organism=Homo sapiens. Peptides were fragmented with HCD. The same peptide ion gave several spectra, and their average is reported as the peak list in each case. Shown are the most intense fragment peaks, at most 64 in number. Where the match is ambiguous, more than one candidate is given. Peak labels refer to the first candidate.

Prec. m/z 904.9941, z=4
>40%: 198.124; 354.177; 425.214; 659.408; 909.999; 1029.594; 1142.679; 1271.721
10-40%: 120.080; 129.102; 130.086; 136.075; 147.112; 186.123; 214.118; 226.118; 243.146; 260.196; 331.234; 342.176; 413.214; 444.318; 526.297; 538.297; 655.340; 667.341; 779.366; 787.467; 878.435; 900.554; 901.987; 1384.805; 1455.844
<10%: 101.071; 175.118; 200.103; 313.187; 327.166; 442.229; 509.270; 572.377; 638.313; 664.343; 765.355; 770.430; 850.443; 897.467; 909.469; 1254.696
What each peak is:
- 147.112: y(1) +K
- 260.196: y(2) +L
- 331.234: y(3) +A
- 444.318: y(4) +L
- 572.377: y(5) +Q
- 659.408: y(6) +S
- 787.467: y(7) +Q
- 900.554: y(8) +L
- 1029.594: y(9) +E
- 1142.679: y(10) +I
- 1271.721: y(11) +E
- 1384.805: y(12) +L
- 1455.844: y(13) +A
- 129.102: y(1)-H2O
- 130.086: y(1)-NH3
- 1254.696: y(11)-NH3
- 186.123: internal-NV-CO
- 200.103: internal-QA
- 214.118: internal-NV
- 313.187: internal-QAL
- 342.176: internal-NVQ
- 413.214: internal-NVQA
- 442.229: internal-QALE
- 101.071: imm. Q
- 136.075: imm. Y
Rank 1: EQISSYKSEITELRRNVQALEIELQSQLALK
Certainty: good
Lower-ranked matches: n/a
Mods: none; Backbone bonds with an ion: 13 of 30; Protein match: Keratin, type I cytoskeletal 10 (KRT10, P13645); Residues: 356-386